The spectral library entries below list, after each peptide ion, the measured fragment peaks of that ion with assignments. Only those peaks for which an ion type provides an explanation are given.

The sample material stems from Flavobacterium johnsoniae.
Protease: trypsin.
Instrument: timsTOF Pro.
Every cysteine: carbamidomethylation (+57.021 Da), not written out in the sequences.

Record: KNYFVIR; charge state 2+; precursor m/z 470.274
534.34	46	y4+
635.31	12	b5-NH3+
697.40	59	y5+
794.41	16	y6-NH3+
811.45	100	y6+
Confidence: 0.95

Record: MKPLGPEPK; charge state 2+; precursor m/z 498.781
260.14	4	b2+
369.21	14	y7++
377.19	1	b7++
424.25	2	y8-H2O++
433.26	2	y8++
470.26	5	y4+
494.26	20	int PLGPE
527.28	33	y5+
527.31	2	b5+
622.36	4	y6-H2O+
640.37	12	y6+
719.42	1	y7-H2O+
737.42	100	y7+
753.40	1	b7+
Confidence: 0.99

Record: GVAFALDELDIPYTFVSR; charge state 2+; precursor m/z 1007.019
262.15	7	y2+
361.22	11	y3+
375.20	10	b4+
446.24	8	b5+
508.29	25	y4+
559.32	24	b6+
609.33	18	y5+
656.35	6	b7-H2O+
670.34	6	y11++
674.36	26	b7+
785.39	14	b8-H2O+
803.39	13	b8+
869.45	100	y7+
893.45	14	y15++
916.46	11	b9+
982.55	12	y8+
1031.50	25	b10+
1097.56	75	y9+
1144.58	47	b11+
1210.66	11	y10+
1339.68	10	y11+
1454.71	13	y12+
1567.80	6	y13+
1638.84	6	y14+
Confidence: 0.99